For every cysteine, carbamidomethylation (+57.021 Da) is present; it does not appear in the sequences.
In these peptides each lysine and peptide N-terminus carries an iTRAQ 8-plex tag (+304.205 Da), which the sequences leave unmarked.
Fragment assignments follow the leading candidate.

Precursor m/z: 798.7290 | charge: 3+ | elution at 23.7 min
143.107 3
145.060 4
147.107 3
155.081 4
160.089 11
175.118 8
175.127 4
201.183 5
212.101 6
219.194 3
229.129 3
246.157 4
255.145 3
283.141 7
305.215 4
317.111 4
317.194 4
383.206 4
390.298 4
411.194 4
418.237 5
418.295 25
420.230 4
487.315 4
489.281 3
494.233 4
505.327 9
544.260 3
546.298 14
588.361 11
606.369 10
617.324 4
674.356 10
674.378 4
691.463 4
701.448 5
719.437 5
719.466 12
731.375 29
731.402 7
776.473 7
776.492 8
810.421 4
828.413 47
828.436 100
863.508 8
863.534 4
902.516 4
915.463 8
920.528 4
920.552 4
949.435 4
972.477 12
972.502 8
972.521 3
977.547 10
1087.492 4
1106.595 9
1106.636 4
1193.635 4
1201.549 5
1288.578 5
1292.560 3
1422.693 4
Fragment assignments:
- y1 +R, 175.118
- y2 +A, 246.157
- y3 +A, 317.194
- y4 +T, 418.237
- y5 +A, 489.281
- y6 +G, 546.298
- y8 +GA, 674.356
- y9 +G, 731.375
- y10 +P, 828.436
- y11 +S, 915.463
- y12 +G, 972.477
- y13 +D, 1087.492
- y13^2, 544.260
- y15 +GG, 1201.549
- y16 +S, 1288.578
- b1 +L, 418.295
- b2 +S, 505.327
- b3 +T, 606.369
- b4 +L, 719.466
- b5 +G, 776.473
- b6 +S, 863.508
- b7 +G, 920.528
- b8 +G, 977.547
- b9 +E, 1106.595
- b10 +S, 1193.635
- b13 +GGD, 1422.693
- y2-17, 229.129
- y10-18, 810.421
- b2-18, 487.315
- b3-18, 588.361
- b4-18, 701.448
- b7-18, 902.516
- a1, 390.298
- a4, 691.463
- internal-GS, 145.060
- internal-PG, 155.081
- internal-PGG, 212.101
- internal-PGGA, 283.141
- internal-PGGAGA, 411.194
Proposed sequence: LSTLGSGGESGGDGSPGGAGATAAR
Match probability: 99%
Chemical formula: C89[13C]7H160N31[15N]O39
Intensity explained: 71%
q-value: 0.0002
From protein: Membrane-associated progesterone receptor component 2 (Pgrmc2, Q80UU9)
Protein positions: 10-34
Organism: Mus musculus
Neutral mass: 2393.165 Da
Order not shown by the fragments: G18-A19

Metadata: Sample origin: Mus musculus. Experimental condition: material: cultured fibroblast cells; time: 24 h treatment; medium: DMEM with 10% fetal bovine serum; mixed in run: normal NIH-3T3 and Ras-transformed NIH-3T3 cells treated with vehicle (DMSO), geldanamycin, PU-H71 or pochoxime A. Digestion protease: trypsin. Instrument | TripleTOF 5600.